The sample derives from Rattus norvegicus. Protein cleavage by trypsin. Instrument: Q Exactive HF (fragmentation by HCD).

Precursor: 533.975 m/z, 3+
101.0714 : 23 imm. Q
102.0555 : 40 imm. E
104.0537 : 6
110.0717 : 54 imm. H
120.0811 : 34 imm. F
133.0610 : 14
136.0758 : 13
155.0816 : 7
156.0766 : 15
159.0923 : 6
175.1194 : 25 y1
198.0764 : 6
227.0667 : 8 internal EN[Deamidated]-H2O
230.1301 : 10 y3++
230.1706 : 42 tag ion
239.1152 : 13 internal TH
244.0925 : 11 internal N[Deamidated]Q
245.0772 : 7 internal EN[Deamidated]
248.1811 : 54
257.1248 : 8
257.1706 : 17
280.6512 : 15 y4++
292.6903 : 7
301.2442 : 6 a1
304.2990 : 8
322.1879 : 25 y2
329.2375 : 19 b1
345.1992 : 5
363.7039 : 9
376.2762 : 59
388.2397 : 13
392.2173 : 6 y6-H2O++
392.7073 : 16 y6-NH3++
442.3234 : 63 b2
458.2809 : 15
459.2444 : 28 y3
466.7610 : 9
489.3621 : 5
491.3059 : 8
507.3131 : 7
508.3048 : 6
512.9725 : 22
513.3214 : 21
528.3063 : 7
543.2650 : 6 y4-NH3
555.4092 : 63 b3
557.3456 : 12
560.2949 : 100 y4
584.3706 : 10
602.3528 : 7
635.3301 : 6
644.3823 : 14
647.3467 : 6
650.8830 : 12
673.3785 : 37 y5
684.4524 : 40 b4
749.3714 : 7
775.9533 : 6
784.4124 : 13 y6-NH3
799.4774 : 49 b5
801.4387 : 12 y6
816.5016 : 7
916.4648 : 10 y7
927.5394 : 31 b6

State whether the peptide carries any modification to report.
Yes, report a TMT 6/10/11-plex tag on the N-terminus and deamidation on N5.

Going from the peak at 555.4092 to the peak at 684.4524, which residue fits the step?
Spacing 129.0432 -> glutamate (E), residue mass 129.0426.

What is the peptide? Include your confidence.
{"[TMT6plex]-VLLEN[Deamidated]QITHFR": 0.99}

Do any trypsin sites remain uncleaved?
None.

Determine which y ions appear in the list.
y1, y2, y3, y4, y5, y6 and y7.

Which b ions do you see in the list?
b1, b2, b3, b4, b5 and b6.

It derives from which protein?
Calcium-dependent secretion activator 1 (Cadps, Q62717), residues 786 to 796.